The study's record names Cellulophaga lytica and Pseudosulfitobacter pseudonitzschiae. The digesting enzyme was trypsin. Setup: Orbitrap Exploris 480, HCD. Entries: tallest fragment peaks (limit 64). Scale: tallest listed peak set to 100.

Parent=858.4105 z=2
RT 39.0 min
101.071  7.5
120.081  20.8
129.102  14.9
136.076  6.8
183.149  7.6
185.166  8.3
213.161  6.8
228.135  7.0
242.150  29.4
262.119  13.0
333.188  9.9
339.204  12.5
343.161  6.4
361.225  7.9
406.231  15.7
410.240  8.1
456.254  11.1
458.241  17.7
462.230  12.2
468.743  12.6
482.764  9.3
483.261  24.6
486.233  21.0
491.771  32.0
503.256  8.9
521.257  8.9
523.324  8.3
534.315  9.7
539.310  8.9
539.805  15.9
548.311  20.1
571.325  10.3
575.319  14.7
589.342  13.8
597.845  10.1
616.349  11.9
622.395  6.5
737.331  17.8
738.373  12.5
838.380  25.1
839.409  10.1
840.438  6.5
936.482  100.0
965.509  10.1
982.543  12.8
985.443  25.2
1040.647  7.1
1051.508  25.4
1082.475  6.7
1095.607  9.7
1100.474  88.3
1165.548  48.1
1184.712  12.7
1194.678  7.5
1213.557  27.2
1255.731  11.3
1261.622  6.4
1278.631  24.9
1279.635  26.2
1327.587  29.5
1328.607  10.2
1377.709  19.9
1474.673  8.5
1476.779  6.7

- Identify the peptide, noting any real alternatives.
  #1 AGLFNIDFTSEDGTTK (confidence 99%)

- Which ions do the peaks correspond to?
  101.071 a2; 120.081 imm. F; 129.102 y1-H2O; 242.150 b3; 343.161 internal-NID; 406.231 y4; 486.233 b5-NH3; 503.256 b5; 521.257 y5; 616.349 b6; 737.331 y7; 838.380 y8; 985.443 y9; 1082.475 y10-H2O; 1100.474 y10; 1213.557 y11; 1327.587 y12; 1474.673 y13
Another precursor seems to contribute: QKTNTPLQALVVLNDPTYIEASR (3+, m/z 857.80): 333.188 y3; 462.230 y4; 575.319 y5; 738.373 y6; 936.482 y8; 1051.508 y9; 1165.548 y10; 1194.678 b11; 1278.631 y11; 1377.709 y12; 1476.779 y13